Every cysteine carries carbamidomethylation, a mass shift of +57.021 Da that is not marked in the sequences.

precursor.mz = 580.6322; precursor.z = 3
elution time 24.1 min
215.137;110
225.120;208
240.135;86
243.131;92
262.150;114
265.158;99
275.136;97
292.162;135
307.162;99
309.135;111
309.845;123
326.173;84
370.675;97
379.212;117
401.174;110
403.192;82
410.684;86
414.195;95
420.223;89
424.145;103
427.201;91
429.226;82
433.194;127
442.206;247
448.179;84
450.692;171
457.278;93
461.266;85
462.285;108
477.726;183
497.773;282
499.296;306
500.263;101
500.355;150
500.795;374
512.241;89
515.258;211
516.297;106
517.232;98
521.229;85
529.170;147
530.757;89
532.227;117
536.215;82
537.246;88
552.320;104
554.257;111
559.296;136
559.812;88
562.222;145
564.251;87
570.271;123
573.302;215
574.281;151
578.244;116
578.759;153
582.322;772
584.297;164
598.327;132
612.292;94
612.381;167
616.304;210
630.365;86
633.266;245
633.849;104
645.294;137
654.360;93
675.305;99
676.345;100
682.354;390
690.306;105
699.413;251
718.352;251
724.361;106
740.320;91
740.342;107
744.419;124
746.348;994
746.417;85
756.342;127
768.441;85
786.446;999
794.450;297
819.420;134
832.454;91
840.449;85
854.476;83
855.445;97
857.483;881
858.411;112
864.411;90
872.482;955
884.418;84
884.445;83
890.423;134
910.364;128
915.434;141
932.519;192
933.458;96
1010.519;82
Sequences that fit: {"M(+15.99)REEALHASSLQVPR": "near certain"}
Modified residues: oxidation on M1 | Formula: C72H122N24O24S | Monoisotopic mass: 1738.8785 Da | Error: -2.1 ppm | Explained intensity: 35% | Residues whose order the peaks leave open: M1-E3, Q12-R15
Interpreted peaks: 786.446 y7 | 746.348 b6 | 857.483 y8 | 682.354 b6-CH4SO | 499.296 y4 | 497.773 y9++ | 699.413 y6 | 718.352 a6 | 442.206 b7++ | 633.266 b5 | 477.726 b8++ | 612.381 y5 | 562.222 b4 | 559.296 prec-CH4SO+++ | 612.292 b11-H2O++ | 654.360 y12++ | 512.241 b9-H2O++ | 768.441 y7-H2O | 840.449 y8-NH3

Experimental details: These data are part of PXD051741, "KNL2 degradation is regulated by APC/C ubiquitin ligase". The sample is from Arabidopsis thaliana. Conditions of this sample: extract: IgG bead affinity purification, in-gel tryptic digest. Protein cleavage by trypsin. Acquisition instrument: maXis.